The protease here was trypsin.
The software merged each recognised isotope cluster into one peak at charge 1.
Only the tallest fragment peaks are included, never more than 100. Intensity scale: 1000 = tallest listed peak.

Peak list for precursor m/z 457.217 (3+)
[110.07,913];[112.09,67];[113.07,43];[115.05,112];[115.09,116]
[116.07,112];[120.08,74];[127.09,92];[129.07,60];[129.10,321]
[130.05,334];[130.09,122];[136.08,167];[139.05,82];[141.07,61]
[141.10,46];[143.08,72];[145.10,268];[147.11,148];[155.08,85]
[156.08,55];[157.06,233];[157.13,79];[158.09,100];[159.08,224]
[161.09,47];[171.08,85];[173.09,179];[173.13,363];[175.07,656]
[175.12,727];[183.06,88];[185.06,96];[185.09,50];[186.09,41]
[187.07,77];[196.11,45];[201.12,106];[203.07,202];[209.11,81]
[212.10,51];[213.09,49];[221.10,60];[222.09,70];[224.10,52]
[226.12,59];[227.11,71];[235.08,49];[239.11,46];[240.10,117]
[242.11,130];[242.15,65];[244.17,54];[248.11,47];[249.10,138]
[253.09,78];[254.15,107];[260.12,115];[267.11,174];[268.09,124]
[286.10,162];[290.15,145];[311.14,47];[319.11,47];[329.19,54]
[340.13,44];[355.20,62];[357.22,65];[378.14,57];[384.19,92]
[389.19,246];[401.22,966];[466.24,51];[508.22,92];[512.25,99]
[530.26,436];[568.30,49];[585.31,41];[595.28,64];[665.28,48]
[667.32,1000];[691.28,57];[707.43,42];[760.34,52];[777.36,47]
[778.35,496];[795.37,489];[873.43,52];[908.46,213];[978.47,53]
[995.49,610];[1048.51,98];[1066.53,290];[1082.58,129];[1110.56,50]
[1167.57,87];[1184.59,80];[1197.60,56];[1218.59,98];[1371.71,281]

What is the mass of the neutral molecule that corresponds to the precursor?
1368.629 Da = 3 × (m/z − 1.00728).

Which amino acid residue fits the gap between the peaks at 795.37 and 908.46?
Gap 113.09: leucine or isoleucine (L/I), residue mass 113.08.

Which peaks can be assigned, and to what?
- 175.12: y1
- 401.22: y3
- 530.26: y4
- 667.32: y5
- 795.37: y6
- 908.46: y7
- 995.49: y8
- 1066.53: y9
- 1167.57: y10
- 203.07: b2
- 158.09: y1-NH3
- 384.19: y3-NH3
- 512.25: y4-H2O
- 777.36: y6-H2O
- 778.35: y6-NH3
- 389.19: y6-H2O²⁺
- 978.47: y8-NH3
- 1048.51: y9-H2O
- 185.06: b2-H2O
- 286.10: b3-H2O
- 175.07: a2
- 141.07: internal-AS-H2O
- 145.10: internal-TA-CO
- 155.08: internal-TA-H2O
- 159.08: internal-AS
- 173.09: internal-TA
- 173.13: internal-SI-CO
- 201.12: internal-SI
- 242.11: internal-STA-H2O
- 242.15: internal-IQ
- 260.12: internal-STA
- 466.24: internal-SIQH
- 110.07: Imm-H
- 112.09: Imm-R-NH3

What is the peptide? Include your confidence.
DSTASIQHEPER
Posterior probability: 0.99
Alternative assignments: nothing close

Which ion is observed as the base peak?
Peak at m/z 667.32, assigned y5: the last 5 residues (HEPER), charge 1+.

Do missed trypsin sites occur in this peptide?
Count: 0.

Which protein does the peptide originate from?
Telomerase-binding protein EST1A isoform X1 (LOC118266736, A0A9R0D0I1, Spodoptera frugiperda), residues 473 to 484.